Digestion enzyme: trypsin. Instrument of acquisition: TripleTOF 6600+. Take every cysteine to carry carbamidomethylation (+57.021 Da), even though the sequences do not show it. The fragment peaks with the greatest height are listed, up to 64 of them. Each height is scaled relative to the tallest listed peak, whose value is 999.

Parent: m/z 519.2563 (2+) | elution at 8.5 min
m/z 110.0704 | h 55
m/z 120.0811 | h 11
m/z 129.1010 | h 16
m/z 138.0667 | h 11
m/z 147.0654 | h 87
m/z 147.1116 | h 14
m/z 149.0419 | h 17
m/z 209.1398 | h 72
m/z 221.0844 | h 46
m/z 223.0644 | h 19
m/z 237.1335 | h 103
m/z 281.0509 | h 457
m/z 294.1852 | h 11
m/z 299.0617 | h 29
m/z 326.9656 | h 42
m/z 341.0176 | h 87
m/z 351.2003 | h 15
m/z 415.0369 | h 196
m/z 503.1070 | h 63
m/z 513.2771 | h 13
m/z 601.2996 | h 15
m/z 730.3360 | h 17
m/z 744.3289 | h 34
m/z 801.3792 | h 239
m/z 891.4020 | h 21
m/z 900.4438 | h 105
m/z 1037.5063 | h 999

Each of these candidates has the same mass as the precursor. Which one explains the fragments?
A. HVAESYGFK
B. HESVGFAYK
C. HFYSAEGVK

Candidate A.

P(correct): 0.99
Fragment assignments:
147.1116 → y1
294.1852 → y2
351.2003 → y3
601.2996 → y5
730.3360 → y6
801.3792 → y7
900.4438 → y8
237.1335 → b2
744.3289 → b7
891.4020 → b8
129.1010 → y1-H2O
209.1398 → a2
1037.5063 → precursor
110.0704 → imm. H
120.0811 → imm. F